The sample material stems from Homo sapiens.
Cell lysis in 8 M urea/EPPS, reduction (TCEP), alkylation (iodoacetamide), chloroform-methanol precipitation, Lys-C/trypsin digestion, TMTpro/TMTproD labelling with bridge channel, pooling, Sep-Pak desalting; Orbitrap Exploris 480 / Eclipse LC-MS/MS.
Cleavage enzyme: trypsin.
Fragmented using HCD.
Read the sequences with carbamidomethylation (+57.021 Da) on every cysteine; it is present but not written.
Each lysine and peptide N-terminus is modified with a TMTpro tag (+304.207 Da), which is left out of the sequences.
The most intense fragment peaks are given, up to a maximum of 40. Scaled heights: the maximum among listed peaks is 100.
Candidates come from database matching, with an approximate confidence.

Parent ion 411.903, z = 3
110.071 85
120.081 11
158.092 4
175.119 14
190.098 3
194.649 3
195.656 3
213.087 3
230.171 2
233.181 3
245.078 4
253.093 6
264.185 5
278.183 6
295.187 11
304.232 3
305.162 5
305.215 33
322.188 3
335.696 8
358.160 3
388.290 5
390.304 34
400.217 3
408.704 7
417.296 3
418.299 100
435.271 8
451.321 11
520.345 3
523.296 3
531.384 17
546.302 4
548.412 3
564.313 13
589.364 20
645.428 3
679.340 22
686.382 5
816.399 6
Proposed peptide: LHDELFR
Confidence in the match: almost certain, 99%
Next best: none
Modified residues: only the fixed ones
Calculated mass: 1232.6838 Da
Matched intensity: 78%
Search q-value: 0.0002
Organism: Homo sapiens
What each peak is: 110.071 is Imm-H, 120.081 is Imm-F, 158.092 is y(1)-NH3, 175.119 is y(1), 245.078 is internal DE, 253.093 is internal HD, 278.183 is b(2)²⁺, 305.162 is y(2)-NH3, 305.215 is intact tag, 322.188 is y(2), 335.696 is b(3)²⁺, 358.160 is internal DEL, 390.304 is a(1), 400.217 is b(4)²⁺, 408.704 is y(6)²⁺, 418.299 is b(1), 435.271 is y(3), 546.302 is y(4)-H2O, 564.313 is y(4), 679.340 is y(5), 816.399 is y(6)